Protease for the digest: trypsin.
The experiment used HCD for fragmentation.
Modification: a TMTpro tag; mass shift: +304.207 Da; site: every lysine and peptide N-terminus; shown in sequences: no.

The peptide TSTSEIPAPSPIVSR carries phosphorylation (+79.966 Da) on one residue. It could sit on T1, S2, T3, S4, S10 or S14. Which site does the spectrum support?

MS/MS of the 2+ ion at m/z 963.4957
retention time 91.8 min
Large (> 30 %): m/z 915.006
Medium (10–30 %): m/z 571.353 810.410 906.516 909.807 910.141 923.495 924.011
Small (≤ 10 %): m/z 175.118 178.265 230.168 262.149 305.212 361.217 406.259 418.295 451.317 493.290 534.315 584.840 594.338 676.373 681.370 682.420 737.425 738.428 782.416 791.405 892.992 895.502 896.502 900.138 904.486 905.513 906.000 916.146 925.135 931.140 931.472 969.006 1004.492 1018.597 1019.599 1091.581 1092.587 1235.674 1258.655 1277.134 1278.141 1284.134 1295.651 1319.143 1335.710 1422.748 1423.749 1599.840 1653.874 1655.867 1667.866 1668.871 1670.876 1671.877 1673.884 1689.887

Modification site S10, peptide TSTSEIPAPS[+79.9663]PIVSR. Take y2 at 262.149, y3 at 361.217 and y5 at 571.353: this evidence fits S10 and not S14. When tested against b5 at 810.410, b6 at 923.495 and b8 at 1091.581, the placement at S10 holds and the placement at S4 does not. S10 fits b5 at 810.410, b6 at 923.495 and b8 at 1091.581; the alternative, T3, fails to.

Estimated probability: 0.99
Peak annotations: y5 (571.353), b6 (923.495), b5 (810.410), y9-H3PO4 (905.513), y1 (175.118), b8 M+1 (1092.587), y7-H3PO4 (737.425), b1 (406.259), y2 (262.149), b8 (1091.581), cleaved tag (305.212), y10-H3PO4 (1018.597), y3 (361.217), b2 (493.290), a6 (895.502), a5 (782.416), y14-H3PO4 (1422.748), b3 (594.338), y13-H3PO4 (1335.710), b4 (681.370)